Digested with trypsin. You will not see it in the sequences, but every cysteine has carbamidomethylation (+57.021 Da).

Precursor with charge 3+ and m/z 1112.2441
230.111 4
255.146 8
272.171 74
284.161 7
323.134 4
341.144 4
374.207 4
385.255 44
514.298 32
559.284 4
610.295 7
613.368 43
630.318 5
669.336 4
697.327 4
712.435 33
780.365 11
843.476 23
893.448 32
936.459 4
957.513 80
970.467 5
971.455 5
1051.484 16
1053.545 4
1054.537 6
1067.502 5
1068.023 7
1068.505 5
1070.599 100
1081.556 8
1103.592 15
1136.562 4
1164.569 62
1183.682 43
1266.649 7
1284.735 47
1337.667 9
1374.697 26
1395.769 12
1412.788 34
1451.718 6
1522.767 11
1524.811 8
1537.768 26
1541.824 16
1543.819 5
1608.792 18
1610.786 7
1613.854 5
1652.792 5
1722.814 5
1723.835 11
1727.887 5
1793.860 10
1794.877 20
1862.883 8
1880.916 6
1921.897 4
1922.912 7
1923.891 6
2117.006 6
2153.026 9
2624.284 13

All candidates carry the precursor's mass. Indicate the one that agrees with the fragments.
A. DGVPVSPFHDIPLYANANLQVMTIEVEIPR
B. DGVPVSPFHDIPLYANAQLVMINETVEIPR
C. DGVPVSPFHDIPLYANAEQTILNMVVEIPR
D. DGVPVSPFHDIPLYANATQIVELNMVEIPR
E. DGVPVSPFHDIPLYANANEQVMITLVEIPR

C, that is, DGVPVSPFHDIPLYANAEQTILNMVVEIPR.

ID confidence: high, 99%
Marked peaks: 1070.60 [y9+], 957.51 [y8+], 272.17 [y2+], 1164.57 [b11+], 1284.74 [y11+], 385.26 [y3+], 613.37 [y5+], 1183.68 [y10+], 1412.79 [y12+], 712.44 [y6+], 514.30 [y4+], 1537.77 [b14+], 1374.70 [b13+], 843.48 [y7+], 1794.88 [b17+ 13C], 1608.79 [b15+], 1051.48 [b10+], 1541.82 [y13+], 1395.77 [y12-NH3+], 1793.86 [b17+], 255.15 [y2-NH3+], 1524.81 [y13-NH3+], 284.16 [internal-PVS], 1922.91 [b18+], 610.30 [internal-PFHDI], 1067.50 [b20-H2O++], 559.28 [internal-PLYAN], 374.21 [internal-PLY], 936.46 [b9+]